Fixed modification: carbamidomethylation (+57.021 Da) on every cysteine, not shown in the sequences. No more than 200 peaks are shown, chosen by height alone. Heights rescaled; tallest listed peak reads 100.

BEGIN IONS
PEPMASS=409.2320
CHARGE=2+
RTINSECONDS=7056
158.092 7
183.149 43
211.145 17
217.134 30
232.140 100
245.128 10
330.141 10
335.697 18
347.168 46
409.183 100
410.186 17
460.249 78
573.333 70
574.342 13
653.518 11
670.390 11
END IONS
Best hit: FPLLN[Deamidated]GR
Confidence: confident
Runners-up: n/a
PTMs: deamidation on N5
Monoisotopic mass: 816.4494 Da
Error: +0.1 ppm
Explained intensity: 78%
Stretches of unproven order: G6-R7
Annotated peaks: 158.092 is y1-NH3, 183.149 is int. PL-CO, 211.145 is int. PL, 217.134 is a2, 232.140 is y2, 245.128 is b2, 330.141 is y3-NH3, 335.697 is y6 2+, 347.168 is y3, 460.249 is y4, 573.333 is y5, 574.342 is y5 iso1, 670.390 is y6

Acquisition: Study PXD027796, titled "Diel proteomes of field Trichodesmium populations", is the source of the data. Recorded for this sample: organism: Trichodesmium; material: colonies of mixed morphology; setting: open ocean surface, subtropical Atlantic; extract: SDS protein extract, tryptic digest. The proteins had been digested by trypsin. Measurements were performed with Q Exactive HF as the instrument.